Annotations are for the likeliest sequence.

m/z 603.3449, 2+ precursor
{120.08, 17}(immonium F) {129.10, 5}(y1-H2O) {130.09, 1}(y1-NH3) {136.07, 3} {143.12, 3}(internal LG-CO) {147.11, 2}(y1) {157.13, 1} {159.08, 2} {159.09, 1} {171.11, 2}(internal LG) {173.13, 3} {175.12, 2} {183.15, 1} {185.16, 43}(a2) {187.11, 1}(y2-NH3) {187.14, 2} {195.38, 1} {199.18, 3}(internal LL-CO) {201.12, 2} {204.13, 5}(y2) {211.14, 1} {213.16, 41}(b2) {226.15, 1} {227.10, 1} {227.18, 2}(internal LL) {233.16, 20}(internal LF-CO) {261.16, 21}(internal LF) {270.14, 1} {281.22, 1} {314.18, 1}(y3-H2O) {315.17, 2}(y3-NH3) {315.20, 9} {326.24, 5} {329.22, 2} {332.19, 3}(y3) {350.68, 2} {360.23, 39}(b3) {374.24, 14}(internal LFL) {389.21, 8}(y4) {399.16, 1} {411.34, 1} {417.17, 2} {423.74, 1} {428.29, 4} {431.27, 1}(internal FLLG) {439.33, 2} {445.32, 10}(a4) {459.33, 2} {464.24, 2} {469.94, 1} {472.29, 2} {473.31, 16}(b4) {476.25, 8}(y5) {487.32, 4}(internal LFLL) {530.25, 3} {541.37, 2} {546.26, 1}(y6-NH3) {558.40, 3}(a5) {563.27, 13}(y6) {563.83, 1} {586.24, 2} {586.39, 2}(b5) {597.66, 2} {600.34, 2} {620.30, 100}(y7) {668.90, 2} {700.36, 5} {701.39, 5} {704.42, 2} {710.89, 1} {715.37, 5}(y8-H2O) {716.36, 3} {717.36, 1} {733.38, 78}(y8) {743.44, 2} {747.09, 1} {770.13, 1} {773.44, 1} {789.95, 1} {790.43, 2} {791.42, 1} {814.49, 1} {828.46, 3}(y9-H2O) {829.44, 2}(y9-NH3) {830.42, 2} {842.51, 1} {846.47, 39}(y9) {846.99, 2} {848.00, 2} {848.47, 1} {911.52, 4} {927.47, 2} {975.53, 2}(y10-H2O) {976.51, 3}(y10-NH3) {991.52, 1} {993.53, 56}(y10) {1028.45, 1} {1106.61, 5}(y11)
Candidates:
1) VLFLLGSSGQGK: high
Precursor error: -5.2 ppm
Cleavages seen: 11 of 11
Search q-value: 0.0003

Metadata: enzyme=trypsin. The mass spectrometer used was LTQ Orbitrap Elite, with HCD as the fragmentation method.